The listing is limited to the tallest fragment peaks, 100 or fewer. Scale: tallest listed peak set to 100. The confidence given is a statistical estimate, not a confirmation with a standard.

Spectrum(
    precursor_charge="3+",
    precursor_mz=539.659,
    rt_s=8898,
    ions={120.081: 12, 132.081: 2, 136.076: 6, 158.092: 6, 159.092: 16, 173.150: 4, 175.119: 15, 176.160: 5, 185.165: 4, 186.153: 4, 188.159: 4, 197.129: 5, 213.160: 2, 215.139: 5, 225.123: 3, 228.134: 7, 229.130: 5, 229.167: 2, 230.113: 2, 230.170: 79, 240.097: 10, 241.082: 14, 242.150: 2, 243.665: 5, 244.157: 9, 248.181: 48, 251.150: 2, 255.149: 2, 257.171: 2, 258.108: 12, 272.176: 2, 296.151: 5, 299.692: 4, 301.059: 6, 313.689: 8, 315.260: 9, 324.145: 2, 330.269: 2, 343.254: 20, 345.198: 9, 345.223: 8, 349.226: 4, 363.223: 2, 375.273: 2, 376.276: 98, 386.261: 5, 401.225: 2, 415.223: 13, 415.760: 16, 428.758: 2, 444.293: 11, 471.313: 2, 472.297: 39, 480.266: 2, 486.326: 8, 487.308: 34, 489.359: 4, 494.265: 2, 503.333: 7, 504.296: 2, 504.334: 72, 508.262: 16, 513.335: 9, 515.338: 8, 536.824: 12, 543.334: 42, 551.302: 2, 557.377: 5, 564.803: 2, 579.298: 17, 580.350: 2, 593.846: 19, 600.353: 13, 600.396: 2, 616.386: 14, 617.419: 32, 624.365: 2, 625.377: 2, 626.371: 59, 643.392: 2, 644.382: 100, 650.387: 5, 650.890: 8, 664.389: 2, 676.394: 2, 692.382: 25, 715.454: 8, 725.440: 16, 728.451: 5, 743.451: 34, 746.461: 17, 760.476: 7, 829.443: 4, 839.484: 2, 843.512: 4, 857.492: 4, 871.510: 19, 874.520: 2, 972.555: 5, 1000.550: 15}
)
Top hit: (tmt)-LQ(deam)ATVQELQK(tmt)
Est. probability: 99%
Modified residues: a TMT 6/10/11-plex tag on the N-terminus, deamidation on Q2 and a TMT 6/10/11-plex tag on K10
Intensity explained: 64%
Bond coverage: 9 of 9
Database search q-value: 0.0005
Protein match: Coronin-1A (CORO1A, P31146)
Precursor neutral mass: 1615.955 Da
Residues whose order the peaks leave open: none
Fragment assignments: 376.276: y1; 504.334: y2; 617.419: y3; 746.461: y4; 874.520: y5; 343.254: b1; 472.297: b2; 543.334: b3; 644.382: b4; 743.451: b5; 871.510: b6; 1000.550: b7; 486.326: y2-18; 487.308: y2-17; 244.157: y2-17^2+; 600.396: y3-17; 728.451: y4-18; 857.492: y5-17; 428.758: y5-18^2+; 626.371: b4-18; 725.440: b5-18; 315.260: a1; 515.338: a3; 616.386: a4; 715.454: a5; 843.512: a6; 972.555: a7; 228.134: int. VQ; 230.113: int. QE-28; 240.097: int. QE-18; 242.150: int. LQ; 258.108: int. QE; 230.170: cleaved tag

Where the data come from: The sample was taken from Homo sapiens. Sample details: material: lung tissue; clinical group: never-smoker lung adenocarcinoma without EGFR or ALK alteration; extract: tryptic peptides, high-pH reversed-phase fraction, global proteome; fraction: 18. Digestion was done with trypsin. Acquisition: HCD on Q Exactive.